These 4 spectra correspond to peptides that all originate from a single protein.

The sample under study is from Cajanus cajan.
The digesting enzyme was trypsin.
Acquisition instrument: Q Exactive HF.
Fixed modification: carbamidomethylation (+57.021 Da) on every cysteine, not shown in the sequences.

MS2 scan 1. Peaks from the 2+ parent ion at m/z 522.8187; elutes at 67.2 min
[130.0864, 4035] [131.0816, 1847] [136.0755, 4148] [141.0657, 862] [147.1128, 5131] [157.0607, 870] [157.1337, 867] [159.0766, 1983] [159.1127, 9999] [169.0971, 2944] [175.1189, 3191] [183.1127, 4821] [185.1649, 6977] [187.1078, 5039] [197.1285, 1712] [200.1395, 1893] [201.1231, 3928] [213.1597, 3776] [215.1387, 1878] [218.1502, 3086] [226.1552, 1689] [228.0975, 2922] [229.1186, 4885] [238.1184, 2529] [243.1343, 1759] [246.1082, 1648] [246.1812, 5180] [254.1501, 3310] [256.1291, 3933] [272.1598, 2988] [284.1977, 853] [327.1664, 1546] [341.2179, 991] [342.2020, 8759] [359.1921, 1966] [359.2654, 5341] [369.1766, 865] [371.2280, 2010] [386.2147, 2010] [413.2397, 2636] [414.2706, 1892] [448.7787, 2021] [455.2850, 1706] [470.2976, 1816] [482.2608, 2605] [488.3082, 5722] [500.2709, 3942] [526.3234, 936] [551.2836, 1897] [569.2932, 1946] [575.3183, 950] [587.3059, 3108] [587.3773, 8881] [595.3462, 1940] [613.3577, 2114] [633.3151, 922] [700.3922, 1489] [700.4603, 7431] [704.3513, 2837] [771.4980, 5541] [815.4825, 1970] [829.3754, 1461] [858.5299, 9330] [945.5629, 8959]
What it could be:
1. VSSALVEIVK	99%
Fragment assignments:
[130.0864, 4035](y1-NH3) [131.0816, 1847](int SA-CO) [136.0755, 4148](unknown) [141.0657, 862](int SA-H2O) [147.1128, 5131](y1) [157.0607, 870](unknown) [157.1337, 867](unknown) [159.0766, 1983](int SA) [159.1127, 9999](a2) [169.0971, 2944](b2-H2O) [175.1189, 3191](unknown) [183.1127, 4821](unknown) [185.1649, 6977](int LV-CO) [187.1078, 5039](b2) [197.1285, 1712](unknown) [200.1395, 1893](unknown) [201.1231, 3928](int VE-CO) [213.1597, 3776](int LV) [215.1387, 1878](int EI-CO) [218.1502, 3086](unknown) [226.1552, 1689](unknown) [228.0975, 2922](int SSA-H2O) [229.1186, 4885](int VE) [238.1184, 2529](unknown) [243.1343, 1759](int EI) [246.1082, 1648](int SSA) [246.1812, 5180](y2) [254.1501, 3310](int SAL-H2O) [256.1291, 3933](b3-H2O) [272.1598, 2988](int SAL) [284.1977, 853](int ALV) [327.1664, 1546](b4-H2O) [341.2179, 991](unknown) [342.2020, 8759](int LVE) [359.1921, 1966](int SSAL) [359.2654, 5341](y3) [369.1766, 865](unknown) [371.2280, 2010](int SALV) [386.2147, 2010](unknown) [413.2397, 2636](int ALVE) [414.2706, 1892](unknown) [448.7787, 2021](unknown) [455.2850, 1706](int LVEI) [470.2976, 1816](y4-H2O) [482.2608, 2605](unknown) [488.3082, 5722](y4) [500.2709, 3942](unknown) [526.3234, 936](unknown) [551.2836, 1897](unknown) [569.2932, 1946](unknown) [575.3183, 950](unknown) [587.3059, 3108](unknown) [587.3773, 8881](y5) [595.3462, 1940](unknown) [613.3577, 2114](unknown) [633.3151, 922](unknown) [700.3922, 1489](unknown) [700.4603, 7431](y6) [704.3513, 2837](unknown) [771.4980, 5541](y7) [815.4825, 1970](unknown) [829.3754, 1461](unknown) [858.5299, 9330](y8) [945.5629, 8959](y9)

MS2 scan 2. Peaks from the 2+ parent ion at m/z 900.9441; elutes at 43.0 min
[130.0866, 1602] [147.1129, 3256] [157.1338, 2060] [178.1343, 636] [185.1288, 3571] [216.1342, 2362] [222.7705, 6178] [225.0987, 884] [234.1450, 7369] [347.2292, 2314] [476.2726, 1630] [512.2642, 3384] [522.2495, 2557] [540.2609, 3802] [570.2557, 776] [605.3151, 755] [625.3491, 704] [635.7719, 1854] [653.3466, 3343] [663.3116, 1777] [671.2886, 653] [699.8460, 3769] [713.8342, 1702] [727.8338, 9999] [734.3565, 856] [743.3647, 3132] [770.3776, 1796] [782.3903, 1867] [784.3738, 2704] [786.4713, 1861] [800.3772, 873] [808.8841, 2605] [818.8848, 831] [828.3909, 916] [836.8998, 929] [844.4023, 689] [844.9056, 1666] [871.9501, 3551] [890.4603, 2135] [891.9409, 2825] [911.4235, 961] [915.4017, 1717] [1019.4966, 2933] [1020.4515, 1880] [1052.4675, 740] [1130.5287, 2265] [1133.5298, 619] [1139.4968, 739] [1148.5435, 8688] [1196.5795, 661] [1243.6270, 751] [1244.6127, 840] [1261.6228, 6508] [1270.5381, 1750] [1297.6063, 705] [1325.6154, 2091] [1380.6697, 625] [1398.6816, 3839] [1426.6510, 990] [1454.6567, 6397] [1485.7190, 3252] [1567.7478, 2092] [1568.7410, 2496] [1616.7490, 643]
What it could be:
1. LAMSHIEEREEEISK	99%
Fragment assignments:
[130.0866, 1602](y1-NH3) [147.1129, 3256](y1) [157.1338, 2060](a2) [178.1343, 636](unknown) [185.1288, 3571](b2) [216.1342, 2362](y2-H2O) [222.7705, 6178](unknown) [225.0987, 884](int SH) [234.1450, 7369](y2) [347.2292, 2314](y3) [476.2726, 1630](y4) [512.2642, 3384](a5) [522.2495, 2557](b5-H2O) [540.2609, 3802](b5) [570.2557, 776](unknown) [605.3151, 755](y5) [625.3491, 704](a6) [635.7719, 1854](unknown) [653.3466, 3343](b6) [663.3116, 1777](b11²⁺) [671.2886, 653](unknown) [699.8460, 3769](y11²⁺) [713.8342, 1702](unknown) [727.8338, 9999](b12²⁺) [734.3565, 856](y6) [743.3647, 3132](y12²⁺) [770.3776, 1796](unknown) [782.3903, 1867](b7) [784.3738, 2704](b13²⁺) [786.4713, 1861](unknown) [800.3772, 873](y13-NH3²⁺) [808.8841, 2605](y13²⁺) [818.8848, 831](b14-H2O²⁺) [828.3909, 916](unknown) [836.8998, 929](unknown) [844.4023, 689](y14²⁺) [844.9056, 1666](unknown) [871.9501, 3551](unknown) [890.4603, 2135](y7) [891.9409, 2825](precursor-H2O²⁺) [911.4235, 961](b8) [915.4017, 1717](unknown) [1019.4966, 2933](y8) [1020.4515, 1880](unknown) [1052.4675, 740](unknown) [1130.5287, 2265](y9-H2O) [1133.5298, 619](unknown) [1139.4968, 739](unknown) [1148.5435, 8688](y9) [1196.5795, 661](b10) [1243.6270, 751](y10-H2O) [1244.6127, 840](y10-NH3) [1261.6228, 6508](y10) [1270.5381, 1750](unknown) [1297.6063, 705](unknown) [1325.6154, 2091](b11) [1380.6697, 625](y11-H2O) [1398.6816, 3839](y11) [1426.6510, 990](unknown) [1454.6567, 6397](b12) [1485.7190, 3252](y12) [1567.7478, 2092](b13) [1568.7410, 2496](b13 iso1) [1616.7490, 643](y13)

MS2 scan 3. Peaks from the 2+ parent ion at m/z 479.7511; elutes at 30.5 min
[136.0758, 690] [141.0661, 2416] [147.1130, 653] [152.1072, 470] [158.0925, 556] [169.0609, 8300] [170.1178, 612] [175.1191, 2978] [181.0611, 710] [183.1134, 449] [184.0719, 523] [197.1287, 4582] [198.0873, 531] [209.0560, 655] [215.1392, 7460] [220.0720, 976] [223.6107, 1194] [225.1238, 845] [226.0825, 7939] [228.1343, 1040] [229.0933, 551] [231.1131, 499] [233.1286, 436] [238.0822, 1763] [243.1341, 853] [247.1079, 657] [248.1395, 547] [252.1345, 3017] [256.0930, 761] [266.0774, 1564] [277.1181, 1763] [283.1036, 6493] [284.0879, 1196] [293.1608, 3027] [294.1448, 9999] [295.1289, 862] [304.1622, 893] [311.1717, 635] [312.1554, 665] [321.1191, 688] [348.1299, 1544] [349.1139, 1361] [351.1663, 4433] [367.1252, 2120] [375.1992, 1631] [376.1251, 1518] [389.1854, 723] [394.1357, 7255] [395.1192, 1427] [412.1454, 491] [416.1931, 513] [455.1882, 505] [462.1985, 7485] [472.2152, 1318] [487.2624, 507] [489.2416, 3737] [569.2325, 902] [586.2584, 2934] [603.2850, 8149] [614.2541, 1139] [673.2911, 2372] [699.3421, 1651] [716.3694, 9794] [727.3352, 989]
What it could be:
1. EILNNAER	99%
Fragment assignments:
[136.0758, 690](unknown) [141.0661, 2416](unknown) [147.1130, 653](unknown) [152.1072, 470](unknown) [158.0925, 556](y1-NH3) [169.0609, 8300](unknown) [170.1178, 612](unknown) [175.1191, 2978](y1) [181.0611, 710](unknown) [183.1134, 449](unknown) [184.0719, 523](unknown) [197.1287, 4582](unknown) [198.0873, 531](unknown) [209.0560, 655](unknown) [215.1392, 7460](a2) [220.0720, 976](unknown) [223.6107, 1194](unknown) [225.1238, 845](b2-H2O) [226.0825, 7939](unknown) [228.1343, 1040](unknown) [229.0933, 551](unknown) [231.1131, 499](unknown) [233.1286, 436](unknown) [238.0822, 1763](unknown) [243.1341, 853](b2) [247.1079, 657](unknown) [248.1395, 547](unknown) [252.1345, 3017](unknown) [256.0930, 761](unknown) [266.0774, 1564](unknown) [277.1181, 1763](unknown) [283.1036, 6493](unknown) [284.0879, 1196](unknown) [293.1608, 3027](unknown) [294.1448, 9999](unknown) [295.1289, 862](unknown) [304.1622, 893](y2) [311.1717, 635](unknown) [312.1554, 665](unknown) [321.1191, 688](unknown) [348.1299, 1544](unknown) [349.1139, 1361](unknown) [351.1663, 4433](unknown) [367.1252, 2120](unknown) [375.1992, 1631](y3) [376.1251, 1518](unknown) [389.1854, 723](unknown) [394.1357, 7255](unknown) [395.1192, 1427](unknown) [412.1454, 491](unknown) [416.1931, 513](unknown) [455.1882, 505](unknown) [462.1985, 7485](unknown) [472.2152, 1318](y4-NH3) [487.2624, 507](unknown) [489.2416, 3737](y4) [569.2325, 902](unknown) [586.2584, 2934](y5-NH3) [603.2850, 8149](y5) [614.2541, 1139](unknown) [673.2911, 2372](unknown) [699.3421, 1651](y6-NH3) [716.3694, 9794](y6) [727.3352, 989](unknown)

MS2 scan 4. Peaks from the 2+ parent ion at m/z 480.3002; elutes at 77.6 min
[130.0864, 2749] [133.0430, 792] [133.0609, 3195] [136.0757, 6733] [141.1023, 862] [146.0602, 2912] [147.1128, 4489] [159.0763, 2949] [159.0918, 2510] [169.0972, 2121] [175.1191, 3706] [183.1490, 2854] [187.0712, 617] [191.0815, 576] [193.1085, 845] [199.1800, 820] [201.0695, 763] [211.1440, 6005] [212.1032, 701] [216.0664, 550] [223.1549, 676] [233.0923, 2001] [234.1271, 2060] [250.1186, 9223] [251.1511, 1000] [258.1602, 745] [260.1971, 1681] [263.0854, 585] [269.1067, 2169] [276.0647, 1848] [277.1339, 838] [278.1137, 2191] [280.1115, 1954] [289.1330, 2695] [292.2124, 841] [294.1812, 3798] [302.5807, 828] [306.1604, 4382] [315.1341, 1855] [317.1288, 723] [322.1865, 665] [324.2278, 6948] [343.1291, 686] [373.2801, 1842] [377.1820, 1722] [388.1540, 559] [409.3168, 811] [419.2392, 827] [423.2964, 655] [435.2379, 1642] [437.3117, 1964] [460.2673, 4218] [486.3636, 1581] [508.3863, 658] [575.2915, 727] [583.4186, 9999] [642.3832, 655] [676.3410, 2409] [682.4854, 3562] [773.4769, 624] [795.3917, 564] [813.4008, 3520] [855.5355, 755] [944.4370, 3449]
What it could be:
1. NYVPILLK	99%
Fragment assignments:
[130.0864, 2749](y1-NH3) [133.0430, 792](unknown) [133.0609, 3195](unknown) [136.0757, 6733](immonium Y) [141.1023, 862](unknown) [146.0602, 2912](unknown) [147.1128, 4489](y1) [159.0763, 2949](unknown) [159.0918, 2510](unknown) [169.0972, 2121](unknown) [175.1191, 3706](unknown) [183.1490, 2854](unknown) [187.0712, 617](unknown) [191.0815, 576](unknown) [193.1085, 845](unknown) [199.1800, 820](unknown) [201.0695, 763](unknown) [211.1440, 6005](unknown) [212.1032, 701](unknown) [216.0664, 550](unknown) [223.1549, 676](unknown) [233.0923, 2001](unknown) [234.1271, 2060](unknown) [250.1186, 9223](a2) [251.1511, 1000](unknown) [258.1602, 745](unknown) [260.1971, 1681](y2) [263.0854, 585](unknown) [269.1067, 2169](unknown) [276.0647, 1848](unknown) [277.1339, 838](unknown) [278.1137, 2191](b2) [280.1115, 1954](unknown) [289.1330, 2695](unknown) [292.2124, 841](y5²⁺) [294.1812, 3798](unknown) [302.5807, 828](unknown) [306.1604, 4382](unknown) [315.1341, 1855](unknown) [317.1288, 723](unknown) [322.1865, 665](unknown) [324.2278, 6948](int PIL) [343.1291, 686](unknown) [373.2801, 1842](y3) [377.1820, 1722](b3) [388.1540, 559](unknown) [409.3168, 811](unknown) [419.2392, 827](unknown) [423.2964, 655](int VPIL) [435.2379, 1642](unknown) [437.3117, 1964](int PILL) [460.2673, 4218](unknown) [486.3636, 1581](y4) [508.3863, 658](unknown) [575.2915, 727](unknown) [583.4186, 9999](y5) [642.3832, 655](unknown) [676.3410, 2409](unknown) [682.4854, 3562](y6) [773.4769, 624](unknown) [795.3917, 564](unknown) [813.4008, 3520](unknown) [855.5355, 755](unknown) [944.4370, 3449](unknown)

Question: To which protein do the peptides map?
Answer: D-tagatose-1,6-bisphosphate aldolase subunit gatY (KK1_011726, A0A151TEK4).

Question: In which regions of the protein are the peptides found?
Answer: NYVPILLK (166-173), LAMSHIEEREEEISK (888-902), VSSALVEIVK (941-950), EILNNAER (1037-1044).

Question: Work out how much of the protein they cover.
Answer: They cover 41 of 1359 residues (3%).